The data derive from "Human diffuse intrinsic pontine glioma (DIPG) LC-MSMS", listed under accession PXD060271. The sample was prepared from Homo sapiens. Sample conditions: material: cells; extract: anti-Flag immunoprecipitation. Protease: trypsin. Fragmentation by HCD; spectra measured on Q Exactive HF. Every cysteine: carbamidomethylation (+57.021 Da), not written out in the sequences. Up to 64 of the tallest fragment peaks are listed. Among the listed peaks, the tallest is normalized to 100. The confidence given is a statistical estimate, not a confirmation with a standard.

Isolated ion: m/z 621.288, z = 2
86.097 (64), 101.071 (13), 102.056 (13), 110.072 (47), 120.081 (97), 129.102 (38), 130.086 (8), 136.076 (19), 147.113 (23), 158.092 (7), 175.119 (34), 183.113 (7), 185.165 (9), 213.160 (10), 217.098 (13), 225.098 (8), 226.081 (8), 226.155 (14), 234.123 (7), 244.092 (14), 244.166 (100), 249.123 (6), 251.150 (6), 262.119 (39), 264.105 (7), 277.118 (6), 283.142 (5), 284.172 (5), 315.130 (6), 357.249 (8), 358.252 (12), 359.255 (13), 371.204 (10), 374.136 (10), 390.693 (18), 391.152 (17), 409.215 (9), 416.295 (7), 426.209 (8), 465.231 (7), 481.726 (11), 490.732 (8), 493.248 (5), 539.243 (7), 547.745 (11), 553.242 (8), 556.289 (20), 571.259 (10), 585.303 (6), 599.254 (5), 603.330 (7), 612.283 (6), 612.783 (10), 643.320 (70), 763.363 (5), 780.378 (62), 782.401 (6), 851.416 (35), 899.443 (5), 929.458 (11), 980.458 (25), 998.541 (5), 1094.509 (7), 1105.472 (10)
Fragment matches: 120.081 imm F, 643.320 y5, 780.378 y6, 110.072 imm H, 262.119 b2, 851.416 y7, 175.119 y1, 980.458 y8, 556.289 y4, 390.693 y6(2+), 244.092 int(NE), 102.056 imm E, 481.726 y8-18(2+), 571.259 a5, 374.136 b3-17, 612.783 p-17(2+), 409.215 y3, 226.081 int(NE-18), 490.732 y8(2+), 225.098 int(HS), 426.209 y7(2+), 158.092 y1-17, 539.243 y9-17(2+), 234.123 a2, 1094.509 y9, 612.283 p-18(2+), 315.130 int(NEA), 599.254 b5
Proposed sequence: FNEAHSFSFR [0.99]
Modified residues: none
Elemental formula: C57H76N16O16
Share of listed intensity explained: 54%
Bonds covered: 8 of 9
Protein's organism: Homo sapiens
Order not shown by the fragments: S8-F9